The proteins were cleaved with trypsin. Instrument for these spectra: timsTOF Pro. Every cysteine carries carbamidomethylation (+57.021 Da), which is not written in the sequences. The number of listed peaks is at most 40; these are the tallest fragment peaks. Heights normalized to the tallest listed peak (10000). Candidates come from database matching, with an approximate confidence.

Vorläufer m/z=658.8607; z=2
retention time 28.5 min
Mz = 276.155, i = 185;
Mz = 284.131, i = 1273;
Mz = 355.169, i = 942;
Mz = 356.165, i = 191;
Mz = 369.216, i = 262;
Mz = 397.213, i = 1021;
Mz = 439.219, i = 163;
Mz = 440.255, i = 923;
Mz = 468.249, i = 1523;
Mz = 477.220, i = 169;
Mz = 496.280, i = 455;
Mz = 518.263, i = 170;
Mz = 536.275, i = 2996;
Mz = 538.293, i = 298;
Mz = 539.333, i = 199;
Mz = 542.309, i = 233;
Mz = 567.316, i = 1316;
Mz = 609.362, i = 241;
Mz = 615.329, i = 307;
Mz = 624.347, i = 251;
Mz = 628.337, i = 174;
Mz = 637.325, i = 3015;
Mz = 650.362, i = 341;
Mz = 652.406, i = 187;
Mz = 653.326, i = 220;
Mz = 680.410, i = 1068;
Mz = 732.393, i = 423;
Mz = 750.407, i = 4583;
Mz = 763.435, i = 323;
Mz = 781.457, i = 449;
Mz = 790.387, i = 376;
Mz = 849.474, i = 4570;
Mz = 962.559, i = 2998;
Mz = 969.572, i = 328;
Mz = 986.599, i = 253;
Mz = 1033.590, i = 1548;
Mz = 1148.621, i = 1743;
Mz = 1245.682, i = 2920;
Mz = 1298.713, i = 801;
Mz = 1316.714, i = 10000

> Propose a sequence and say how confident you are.
APDALVLTPYEK
Confidence: 0.99

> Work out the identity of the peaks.
y2+: 276.155
int(PDAL): 397.213
y3+: 439.219
a5+: 440.255
b5+: 468.249
int(PDALV): 496.280
y4-H2O+: 518.263
y4+: 536.275
b6+: 567.316
int(PDALVL): 609.362
y5+: 637.325
a7+: 652.406
b7+: 680.410
y6-H2O+: 732.393
y6+: 750.407
b8-H2O+: 763.435
b8+: 781.457
y7+: 849.474
y8+: 962.559
y9+: 1033.590
y10+: 1148.621
y11+: 1245.682
precursor+: 1316.714

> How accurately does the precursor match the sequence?
The error is +3.4 ppm, given a calculated m/z of 658.8585.